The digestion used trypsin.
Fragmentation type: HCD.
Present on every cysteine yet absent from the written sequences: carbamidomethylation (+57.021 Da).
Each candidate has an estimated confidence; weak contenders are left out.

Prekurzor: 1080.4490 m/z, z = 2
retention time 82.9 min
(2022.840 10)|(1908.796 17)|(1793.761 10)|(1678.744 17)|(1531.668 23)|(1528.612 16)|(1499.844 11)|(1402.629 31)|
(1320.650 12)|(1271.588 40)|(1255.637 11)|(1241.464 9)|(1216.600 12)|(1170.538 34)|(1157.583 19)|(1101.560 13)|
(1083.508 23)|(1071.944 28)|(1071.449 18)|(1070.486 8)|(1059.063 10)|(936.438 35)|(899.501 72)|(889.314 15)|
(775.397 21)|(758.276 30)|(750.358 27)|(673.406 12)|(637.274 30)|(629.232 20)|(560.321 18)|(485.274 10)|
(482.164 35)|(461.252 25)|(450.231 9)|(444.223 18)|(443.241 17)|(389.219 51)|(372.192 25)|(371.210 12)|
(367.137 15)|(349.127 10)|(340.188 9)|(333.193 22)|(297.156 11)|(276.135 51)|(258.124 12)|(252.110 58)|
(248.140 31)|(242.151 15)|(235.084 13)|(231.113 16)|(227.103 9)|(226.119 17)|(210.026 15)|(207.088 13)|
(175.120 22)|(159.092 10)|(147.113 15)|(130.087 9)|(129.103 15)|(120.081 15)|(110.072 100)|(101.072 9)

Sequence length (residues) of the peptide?
It has 17 residues.

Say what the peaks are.
ion	m/z
imm H	110.072
b_2	252.110
y_10	1271.588
b_4	482.164
y_7	936.438
y_9	1170.538
y_11	1402.629
y_5	637.274
b_6	758.276
precursor-NH3++	1071.944
y_6	750.358
y_8	1083.508
y_12	1531.668
y_1	175.120
b_5	629.232
precursor-H2O++	1071.449
y_13	1678.744
y_15	1908.796
b_3	367.137
b_7	889.314
imm F	120.081
b_2-NH3	235.084
y_16	2022.840
imm W	159.092
y_14	1793.761
b_3-H2O	349.127

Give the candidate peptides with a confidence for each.
#1 HNDDFEMTSFWLSNTCR, firm, 99%

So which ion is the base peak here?
The peak at m/z 110.072 comes from imm H, that is, the immonium ion of histidine.

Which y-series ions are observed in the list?
y1, y5, y6, y7, y8, y9, y10, y11, y12, y13, y14, y15 and y16.

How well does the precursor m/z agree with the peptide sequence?
Since the calculated m/z is 1080.4491, the error works out to -0.1 ppm.